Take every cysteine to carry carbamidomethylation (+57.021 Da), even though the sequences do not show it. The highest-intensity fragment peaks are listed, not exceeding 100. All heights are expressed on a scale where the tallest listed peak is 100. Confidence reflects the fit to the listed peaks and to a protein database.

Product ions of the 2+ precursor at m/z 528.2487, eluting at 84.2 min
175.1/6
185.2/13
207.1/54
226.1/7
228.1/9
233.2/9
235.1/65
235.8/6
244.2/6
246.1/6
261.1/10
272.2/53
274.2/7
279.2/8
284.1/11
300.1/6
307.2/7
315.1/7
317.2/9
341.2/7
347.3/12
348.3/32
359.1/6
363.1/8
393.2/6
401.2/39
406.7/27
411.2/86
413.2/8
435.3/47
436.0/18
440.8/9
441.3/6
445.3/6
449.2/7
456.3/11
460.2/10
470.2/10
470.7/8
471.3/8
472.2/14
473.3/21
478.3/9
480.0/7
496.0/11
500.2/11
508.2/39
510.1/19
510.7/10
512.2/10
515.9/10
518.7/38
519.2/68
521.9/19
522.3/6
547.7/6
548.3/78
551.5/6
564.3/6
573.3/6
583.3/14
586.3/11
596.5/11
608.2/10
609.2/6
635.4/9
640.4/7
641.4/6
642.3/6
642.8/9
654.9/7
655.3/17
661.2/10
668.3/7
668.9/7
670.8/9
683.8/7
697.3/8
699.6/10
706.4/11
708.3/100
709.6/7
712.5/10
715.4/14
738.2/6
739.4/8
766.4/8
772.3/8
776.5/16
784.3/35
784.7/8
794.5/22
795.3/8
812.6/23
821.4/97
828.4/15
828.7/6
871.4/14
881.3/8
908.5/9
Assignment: SFLCFEPR
Chance of being right: 99%
PTMs: only the fixed ones | Theoretical neutral mass: 1054.4906 Da | Intensity explained: 47% | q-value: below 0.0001 | Protein match: Cytochrome P450 (AB1Y20_010366, A0AB34IS10) | Residues: 345-352 | Residues whose order the peaks leave open: S1-F2
Matched peaks:
- y5, 708.3
- y6, 821.4
- y6(2+), 411.2
- y4, 548.3
- p-H2O(2+), 519.2
- b2, 235.1
- a2, 207.1
- y2, 272.2
- b4, 508.2
- y3, 401.2
- b6, 784.3
- b3, 348.3
- b5, 655.3
- b6-H2O, 766.4
- y1, 175.1

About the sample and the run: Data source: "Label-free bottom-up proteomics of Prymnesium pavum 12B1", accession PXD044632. The biological source of the sample is Prymnesium parvum. Experimental condition: strain: 12B1; material: lyophilized cell pellet; extract: tryptic peptides (urea/SDS lysate). Cleaved with trypsin. Spectra were acquired by CID fragmentation; the instrument was Orbitrap Fusion. Fragment m/z values are accurate only to about 0.5.